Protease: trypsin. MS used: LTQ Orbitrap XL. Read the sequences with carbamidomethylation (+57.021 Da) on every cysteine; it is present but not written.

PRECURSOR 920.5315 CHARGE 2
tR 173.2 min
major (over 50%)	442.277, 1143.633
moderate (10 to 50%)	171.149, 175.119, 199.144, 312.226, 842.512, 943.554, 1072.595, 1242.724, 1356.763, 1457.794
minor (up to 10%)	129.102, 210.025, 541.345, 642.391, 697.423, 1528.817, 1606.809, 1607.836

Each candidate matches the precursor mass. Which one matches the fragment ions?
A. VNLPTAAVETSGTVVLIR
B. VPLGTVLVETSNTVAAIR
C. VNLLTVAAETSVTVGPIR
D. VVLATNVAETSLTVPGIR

VVLATNVAETSLTVPGIR, candidate D. Matched b and y fragment ions: 1 for A, 1 for B, 4 for C and 14 for D.

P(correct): 0.99
Fragment annotation:
y1: 175.119
y4: 442.277
y5: 541.345
y6: 642.391
y8: 842.512
y9: 943.554
y10: 1072.595
y11: 1143.633
y13: 1356.763
y14: 1457.794
y15: 1528.817
b2: 199.144
b3: 312.226
b7: 697.423
a2: 171.149